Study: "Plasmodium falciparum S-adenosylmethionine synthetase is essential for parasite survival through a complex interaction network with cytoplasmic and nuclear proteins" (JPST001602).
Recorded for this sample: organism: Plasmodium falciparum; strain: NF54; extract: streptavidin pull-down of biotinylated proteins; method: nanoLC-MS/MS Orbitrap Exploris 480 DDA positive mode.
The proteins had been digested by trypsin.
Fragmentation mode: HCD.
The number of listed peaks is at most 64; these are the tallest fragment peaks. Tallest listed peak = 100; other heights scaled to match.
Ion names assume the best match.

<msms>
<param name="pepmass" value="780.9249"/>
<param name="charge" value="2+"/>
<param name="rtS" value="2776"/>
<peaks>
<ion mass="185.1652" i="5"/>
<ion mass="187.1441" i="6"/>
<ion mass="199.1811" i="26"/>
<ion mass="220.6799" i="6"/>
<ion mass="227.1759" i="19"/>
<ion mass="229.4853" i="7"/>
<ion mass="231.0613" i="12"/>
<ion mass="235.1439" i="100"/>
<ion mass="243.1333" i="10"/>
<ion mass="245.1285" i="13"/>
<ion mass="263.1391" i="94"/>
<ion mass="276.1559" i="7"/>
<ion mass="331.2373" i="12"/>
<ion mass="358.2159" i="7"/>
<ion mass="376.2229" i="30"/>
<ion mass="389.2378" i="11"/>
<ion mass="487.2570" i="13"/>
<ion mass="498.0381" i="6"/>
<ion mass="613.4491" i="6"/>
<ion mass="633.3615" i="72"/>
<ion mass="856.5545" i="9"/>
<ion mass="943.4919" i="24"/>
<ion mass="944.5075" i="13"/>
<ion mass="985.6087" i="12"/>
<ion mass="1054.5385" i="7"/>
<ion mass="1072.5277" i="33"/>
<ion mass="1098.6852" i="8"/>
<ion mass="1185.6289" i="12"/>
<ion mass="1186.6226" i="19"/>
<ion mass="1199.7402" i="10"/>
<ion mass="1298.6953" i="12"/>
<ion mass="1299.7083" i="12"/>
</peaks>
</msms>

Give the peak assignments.
y(2) = 276.1559 | y(3) = 389.2378 | y(5) = 633.3615 | y(7) = 943.4919 | y(8) = 1072.5277 | y(9) = 1185.6289 | y(10) = 1298.6953 | b(2) = 263.1391 | b(3) = 376.2229 | y(8)-H2O = 1054.5385 | b(2)-H2O = 245.1285 | b(3)-H2O = 358.2159 | a(2) = 235.1439 | int LL-CO = 199.1811 | int LL = 227.1759 | int LE = 243.1333 | int PFLE = 487.2570 | y(10) 13C = 1299.7083

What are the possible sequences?
YVLLEYFPFLEK [99%]